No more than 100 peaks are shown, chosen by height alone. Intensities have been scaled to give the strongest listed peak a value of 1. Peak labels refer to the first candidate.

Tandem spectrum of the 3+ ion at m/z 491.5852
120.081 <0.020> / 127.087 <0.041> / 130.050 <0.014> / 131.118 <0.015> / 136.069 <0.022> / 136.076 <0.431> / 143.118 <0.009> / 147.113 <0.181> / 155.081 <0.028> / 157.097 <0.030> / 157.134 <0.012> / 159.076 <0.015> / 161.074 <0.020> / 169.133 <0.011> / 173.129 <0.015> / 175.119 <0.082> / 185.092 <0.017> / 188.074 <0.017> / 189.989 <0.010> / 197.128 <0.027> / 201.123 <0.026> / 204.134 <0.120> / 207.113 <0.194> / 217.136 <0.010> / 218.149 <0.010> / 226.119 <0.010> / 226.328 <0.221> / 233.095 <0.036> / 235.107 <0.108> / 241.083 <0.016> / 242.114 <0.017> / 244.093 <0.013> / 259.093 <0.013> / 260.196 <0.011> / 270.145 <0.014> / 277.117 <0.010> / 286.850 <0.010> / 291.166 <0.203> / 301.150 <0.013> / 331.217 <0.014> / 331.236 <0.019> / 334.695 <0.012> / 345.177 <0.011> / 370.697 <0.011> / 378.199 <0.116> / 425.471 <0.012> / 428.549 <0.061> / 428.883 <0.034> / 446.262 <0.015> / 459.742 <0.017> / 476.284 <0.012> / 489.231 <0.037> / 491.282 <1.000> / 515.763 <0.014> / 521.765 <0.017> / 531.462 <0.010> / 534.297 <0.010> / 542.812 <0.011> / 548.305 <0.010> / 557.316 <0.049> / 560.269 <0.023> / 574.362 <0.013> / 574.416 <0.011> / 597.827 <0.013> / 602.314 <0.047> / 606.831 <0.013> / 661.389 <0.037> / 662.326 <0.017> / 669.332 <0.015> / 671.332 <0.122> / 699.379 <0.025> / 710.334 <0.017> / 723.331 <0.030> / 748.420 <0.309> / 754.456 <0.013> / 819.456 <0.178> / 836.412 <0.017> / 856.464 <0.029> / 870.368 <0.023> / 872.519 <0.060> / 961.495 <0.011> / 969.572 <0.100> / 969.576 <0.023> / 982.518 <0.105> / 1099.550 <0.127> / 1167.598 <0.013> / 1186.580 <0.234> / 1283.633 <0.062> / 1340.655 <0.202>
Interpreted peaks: y1 147.11, y2 204.13, y3 291.17, y6 548.31, y9 872.52, y10 969.57, y12++ 606.83, y10-H2O++ 476.28, y12-H2O++ 597.83, a2 233.10
Suggested sequence: MEENPPVKGSLSGK 99%
Modifications: none
Formula: C62H105N17O22S
Calculated mass: 1471.7341 Da
Precursor error: -0.2 ppm
Intensity explained: 14%
Bonds covered: 7 of 13
Protein: Versican core protein (Fragments) (Vcan, Q9ERB4)
Measured neutral mass: 1471.734 Da
Order not fixed by the main ion series: M1-E2, E3-N4, P6-K8, G9-L11
Further peaks fit a co-eluting peptide: MGPSGGEGIEPERR (3+, m/z 491.24): y1 175.12, y4 557.32, y7 856.46, y10 1099.55, y11 1186.58, y12 1283.63, y13 1340.66

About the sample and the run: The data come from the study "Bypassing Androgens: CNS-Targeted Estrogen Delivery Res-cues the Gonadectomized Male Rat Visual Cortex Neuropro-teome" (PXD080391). The sample was sourced from Rattus norvegicus. Sample conditions: strain: Brown Norway; material: visual cortex; treatment: orchiectomy. Peptides were produced with trypsin as the protease. The mass spectrometer used for acquisition was Orbitrap Exploris 480.